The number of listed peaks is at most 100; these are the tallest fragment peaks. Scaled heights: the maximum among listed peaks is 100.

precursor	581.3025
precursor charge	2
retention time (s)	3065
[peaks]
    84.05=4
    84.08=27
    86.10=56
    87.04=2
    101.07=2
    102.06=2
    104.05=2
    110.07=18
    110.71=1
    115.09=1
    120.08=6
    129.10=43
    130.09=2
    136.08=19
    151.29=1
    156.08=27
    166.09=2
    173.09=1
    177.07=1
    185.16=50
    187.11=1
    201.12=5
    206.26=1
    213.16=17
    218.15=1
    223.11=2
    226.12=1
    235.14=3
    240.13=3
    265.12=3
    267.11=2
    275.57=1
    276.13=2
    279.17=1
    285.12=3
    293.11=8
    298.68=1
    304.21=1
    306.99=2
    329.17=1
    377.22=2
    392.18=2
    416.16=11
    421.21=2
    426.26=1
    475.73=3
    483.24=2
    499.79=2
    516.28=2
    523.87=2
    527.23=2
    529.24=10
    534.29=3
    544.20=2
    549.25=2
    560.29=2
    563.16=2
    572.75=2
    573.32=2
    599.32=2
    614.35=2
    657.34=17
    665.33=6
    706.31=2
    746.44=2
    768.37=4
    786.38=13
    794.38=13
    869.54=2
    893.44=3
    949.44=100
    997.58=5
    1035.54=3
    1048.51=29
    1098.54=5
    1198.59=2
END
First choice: IVYEKIMEH, 0.99
Chemical formula: C53H84N12O15S
Monoisotopic mass: 1160.5900 Da
Mass error: +0.4 ppm
Source protein: U5 small nuclear ribonucleoprotein 200 kDa helicase (SNRNP200, O75643)
Protein positions: 707-715
Peaks accounted for:
m/z 156.08: y1
m/z 285.12: y2
m/z 416.16: y3
m/z 529.24: y4
m/z 657.34: y5
m/z 329.17: y5++
m/z 786.38: y6
m/z 949.44: y7
m/z 1048.51: y8
m/z 213.16: b2
m/z 746.44: b6
m/z 267.11: y2-H2O
m/z 768.37: y6-H2O
m/z 185.16: a2
m/z 265.12: internal YE-CO
m/z 293.11: internal YE
m/z 392.18: internal VYE
m/z 421.21: internal YEK
m/z 534.29: internal YEKI
m/z 84.05: imm. E-H2O
m/z 84.08: imm. K-NH3
m/z 86.10: imm. L/I
m/z 102.06: imm. E
m/z 104.05: imm. M
m/z 110.07: imm. H
m/z 136.08: imm. Y

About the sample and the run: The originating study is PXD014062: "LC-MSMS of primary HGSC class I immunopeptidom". The sample under study is from Homo sapiens. The sample: material: ovarian tumor tissue; clinical group: high-grade serous ovarian carcinoma; extract: MHC class I immunoprecipitated peptides (W6/32). The peptides were analyzed without enzymatic digestion. Data were collected on Q Exactive HF.